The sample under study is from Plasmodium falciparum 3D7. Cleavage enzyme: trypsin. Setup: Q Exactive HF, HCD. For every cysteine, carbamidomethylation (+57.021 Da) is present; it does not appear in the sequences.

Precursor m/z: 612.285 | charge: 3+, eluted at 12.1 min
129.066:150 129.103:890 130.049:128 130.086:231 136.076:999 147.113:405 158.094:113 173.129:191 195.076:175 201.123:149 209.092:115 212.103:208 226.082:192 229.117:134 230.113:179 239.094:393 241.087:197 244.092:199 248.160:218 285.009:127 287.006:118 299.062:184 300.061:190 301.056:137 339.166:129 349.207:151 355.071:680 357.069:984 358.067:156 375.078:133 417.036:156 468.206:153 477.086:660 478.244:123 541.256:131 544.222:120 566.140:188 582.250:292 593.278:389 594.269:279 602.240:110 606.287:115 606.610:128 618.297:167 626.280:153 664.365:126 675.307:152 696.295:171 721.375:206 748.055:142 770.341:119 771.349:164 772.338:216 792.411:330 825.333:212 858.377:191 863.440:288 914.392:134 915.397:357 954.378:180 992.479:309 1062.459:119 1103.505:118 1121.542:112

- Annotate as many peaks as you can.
  147.113 y1+
248.160 y2+
349.207 y3+
478.244 y4+
593.278 y5+
721.375 y6+
792.411 y7+
863.440 y8+
992.479 y9+
1121.542 y10+
618.297 y11++
675.307 y12++
129.103 y1-H2O+
130.086 y1-NH3+
1103.505 y10-H2O+
339.166 b3-H2O+
468.206 b4-H2O+
582.250 b5-H2O+
696.295 b6-H2O+
825.333 b7-H2O+
954.378 b8-H2O+
230.113 a2+
606.287 p-H2O+++
606.610 p-NH3+++

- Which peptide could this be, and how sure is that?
  * QEVENNEEAAKDETTK	0.99

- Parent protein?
  40S ribosomal protein S8 (PF3D7_1408600, Q8IM10), residues 139 to 154.

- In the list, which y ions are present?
  y1, y2, y3, y4, y5, y6, y7, y8, y9, y10, y11 and y12.

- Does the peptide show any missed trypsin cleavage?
  Yes: after K11 (1 in all).